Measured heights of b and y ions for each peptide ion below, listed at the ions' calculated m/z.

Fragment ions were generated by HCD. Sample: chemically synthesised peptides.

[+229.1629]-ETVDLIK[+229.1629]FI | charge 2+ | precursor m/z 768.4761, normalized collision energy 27
359.213 30 b1
460.260 17 b2
559.329 19 b3
629.395 98 b7 2+
636.428 32 y3
674.356 85 b4
702.929 100 b8 2+
749.512 17 y4
787.440 18 b5
862.596 62 y5
900.524 23 b6
977.623 18 y6
1076.692 10 y7
1177.739 19 y8

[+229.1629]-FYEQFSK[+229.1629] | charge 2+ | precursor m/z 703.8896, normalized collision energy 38
376.276 56 y1
377.239 100 b1
463.308 62 y2
540.302 37 b2
610.376 51 y3
669.345 62 b3
738.435 37 y4
797.403 51 b4
867.477 29 y5
944.472 23 b5
1030.541 30 y6

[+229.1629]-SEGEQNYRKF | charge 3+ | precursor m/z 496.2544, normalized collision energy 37
166.086 22 y1
317.202 23 b1
446.245 51 b2
450.282 12 y3
503.266 100 b3
597.291 10 b8 2+
613.346 30 y4
632.309 76 b4
727.389 52 y5
760.367 13 b5
855.447 11 y6

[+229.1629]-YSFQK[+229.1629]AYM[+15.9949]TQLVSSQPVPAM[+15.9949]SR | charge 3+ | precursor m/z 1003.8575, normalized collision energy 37
175.119 45 y1
262.151 34 y2
289.142 6 y5 2+
393.234 58 b1
480.266 30 b2
556.829 65 b5 2+
577.276 51 y5
592.347 94 b6 2+
627.334 20 b3
673.879 100 b7 2+
676.345 3 y6
747.397 21 b8 2+
755.393 30 b4
773.397 48 y7
797.921 15 b9 2+
861.950 51 b10 2+
901.456 4 y8
918.492 37 b11 2+
968.026 20 b12 2+
988.488 11 y9
1011.542 99 b13 2+
1055.058 6 b14 2+
1075.520 18 y10
1119.088 7 b15 2+
1174.589 10 y11
1183.688 14 b6
1346.751 8 b7
1415.731 6 y13

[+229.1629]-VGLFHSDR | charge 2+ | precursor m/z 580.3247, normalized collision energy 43
175.119 100 y1
290.146 7 y2
329.239 19 b1
377.178 10 y3
386.260 36 b2
392.239 6 b5 2+
435.755 4 b6 2+
493.269 6 b7 2+
499.344 68 b3
514.237 10 y4
646.413 52 b4
661.305 7 y5
774.389 3 y6
783.471 5 b5
831.411 21 y7
985.530 11 b7

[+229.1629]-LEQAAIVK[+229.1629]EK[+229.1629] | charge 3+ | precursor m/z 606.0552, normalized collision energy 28
343.254 76 b1
376.276 95 y1
431.792 30 y3 2+
472.297 66 b2
481.326 28 y4 2+
505.318 53 y2
537.868 24 y5 2+
573.387 37 y6 2+
608.905 32 y7 2+
656.424 39 b8 2+
671.393 44 b4
672.934 52 y8 2+
720.945 43 b9 2+
737.456 100 y9 2+
742.430 82 b5
855.514 51 b6
862.576 43 y3
954.582 24 b7
961.645 39 y4
1074.729 23 y5
1145.766 14 y6
1216.803 11 y7

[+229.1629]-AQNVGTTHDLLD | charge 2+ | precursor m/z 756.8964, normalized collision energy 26
301.207 1 b1
519.780 7 b8 2+
543.309 2 b3
577.294 90 b9 2+
612.299 5 y5
633.836 100 b10 2+
642.377 5 b4
690.378 65 b11 2+
699.399 4 b5
713.346 2 y6
800.446 7 b6
871.416 2 y8
901.494 12 b7
1038.553 3 b8
1153.580 1 b9

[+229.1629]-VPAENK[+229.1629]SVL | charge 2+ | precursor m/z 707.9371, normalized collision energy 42
231.170 16 y2
329.239 100 b1
426.291 3 b2
497.328 4 b3
543.821 1 y8 2+
549.340 4 b6 2+
592.856 6 b7 2+
626.371 6 b4
642.390 2 b8 2+
675.460 9 y4
740.414 3 b5
789.503 11 y5
918.546 6 y6
989.583 5 y7
1086.636 45 y8

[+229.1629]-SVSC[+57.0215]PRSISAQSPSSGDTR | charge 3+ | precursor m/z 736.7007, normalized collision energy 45
175.119 29 y1
276.167 100 y2
317.202 14 b1
416.271 8 b2
458.747 4 b6 2+
503.303 12 b3
535.247 2 y5
558.805 1 b8 2+
602.321 4 b9 2+
622.279 3 y6
637.840 3 b10 2+
663.333 18 b4
701.869 6 b11 2+
719.332 7 y7
745.385 2 b12 2+
760.386 1 b5
806.364 5 y8
934.422 1 y9
1005.460 3 y10
1092.492 4 y11
1205.576 2 y12
1292.608 3 y13

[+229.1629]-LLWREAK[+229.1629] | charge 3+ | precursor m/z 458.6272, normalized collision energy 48
343.254 100 b1
366.732 2 y4 2+
376.276 33 y1
399.763 5 b4 2+
447.313 31 y2
456.338 57 b2
459.772 2 y5 2+
464.284 2 b5 2+
516.314 3 y6 2+
576.355 21 y3
642.418 9 b3

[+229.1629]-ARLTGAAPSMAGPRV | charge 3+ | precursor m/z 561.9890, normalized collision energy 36
229.158 17 b2 2+
400.253 33 b6 2+
407.716 67 y8 2+
428.262 33 y4
435.772 67 b7 2+
484.298 17 b8 2+
499.299 50 y5
527.814 67 b9 2+
593.334 50 b10 2+
628.853 50 b11 2+
630.339 33 y6
657.364 67 b12 2+
717.371 67 y7
814.424 100 y8
870.536 33 b7

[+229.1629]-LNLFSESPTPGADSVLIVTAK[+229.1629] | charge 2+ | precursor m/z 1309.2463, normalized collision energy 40
343.254 48 b1
376.276 68 y1
447.313 54 y2
457.297 100 b2
548.361 94 y3
570.381 84 b3
647.429 69 y4
700.422 4 y12 2+
717.450 75 b4
760.513 37 y5
804.482 44 b5
873.597 31 y6
933.524 81 b6
972.665 6 y7
1020.556 73 b7
1059.698 22 y8
1117.609 5 b8
1218.657 53 b9
1245.762 3 y10
1302.783 3 y11
1372.731 3 b11
1399.836 27 y12
1443.768 3 b12
1500.883 2 y13
1558.795 6 b13
1597.936 12 y14
1645.827 2 b14
1684.968 6 y15
1744.896 2 b15

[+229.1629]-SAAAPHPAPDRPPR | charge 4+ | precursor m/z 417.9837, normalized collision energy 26
175.119 1 y1
263.166 9 y4 2+
302.503 2 y8 3+
348.190 2 y9 3+
380.540 7 y10 3+
382.716 12 b6 2+
388.239 2 b2
404.725 4 y7 2+
434.237 2 b11 3+
453.251 100 y8 2+
459.276 11 b3
466.761 2 b8 2+
521.781 8 y9 2+
525.326 2 y4
530.314 43 b4
570.307 7 y10 2+
572.801 3 b10 2+
627.366 5 b5
737.405 1 y6
764.425 2 b6